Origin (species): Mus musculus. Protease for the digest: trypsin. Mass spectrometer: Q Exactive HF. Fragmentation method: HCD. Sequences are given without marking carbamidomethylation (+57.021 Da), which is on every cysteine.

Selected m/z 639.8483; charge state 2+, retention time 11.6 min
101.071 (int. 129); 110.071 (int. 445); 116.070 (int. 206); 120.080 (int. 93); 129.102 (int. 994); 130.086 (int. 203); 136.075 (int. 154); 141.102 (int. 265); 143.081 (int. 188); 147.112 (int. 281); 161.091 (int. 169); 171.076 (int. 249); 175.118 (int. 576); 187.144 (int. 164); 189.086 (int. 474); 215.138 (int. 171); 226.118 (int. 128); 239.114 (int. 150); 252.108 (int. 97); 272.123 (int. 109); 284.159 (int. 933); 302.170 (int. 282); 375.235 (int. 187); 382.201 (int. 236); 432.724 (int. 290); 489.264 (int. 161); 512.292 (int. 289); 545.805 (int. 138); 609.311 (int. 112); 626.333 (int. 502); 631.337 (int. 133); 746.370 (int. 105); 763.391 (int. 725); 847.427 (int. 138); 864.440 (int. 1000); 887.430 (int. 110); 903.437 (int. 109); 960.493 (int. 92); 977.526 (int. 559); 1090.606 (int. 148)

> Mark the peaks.
  175.118 y1+
  375.235 y3+
  512.292 y4+
  626.333 y5+
  763.391 y6+
  382.201 y6++
  864.440 y7+
  432.724 y7++
  977.526 y8+
  489.264 y8++
  1090.606 y9+
  545.805 y9++
  189.086 b2+
  302.170 b3+
  609.311 y5-NH3+
  746.370 y6-NH3+
  960.493 y8-NH3+
  171.076 b2-H2O+
  284.159 b3-H2O+
  887.430 b8-NH3+
  161.091 a2+
  631.337 precursor-NH3++
  187.144 int. TI-CO
  215.138 int. TI
  239.114 int. TH
  252.108 int. HN
  110.071 imm H

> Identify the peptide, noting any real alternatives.
STILTHNHSLR
Chance of being right: 0.99
Other candidates: none

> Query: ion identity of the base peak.
The ion y7+ accounts for m/z 864.440: the last 7 residues (THNHSLR), charge 1+.

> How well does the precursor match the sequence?
Calc. m/z 639.8493, error -1.6 ppm.

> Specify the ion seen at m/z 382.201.
The peak at m/z 382.201 is y6++: the last 6 residues (HNHSLR), charge 2+.

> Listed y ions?
y1, y3, y4, y5, y6, y7, y8 and y9.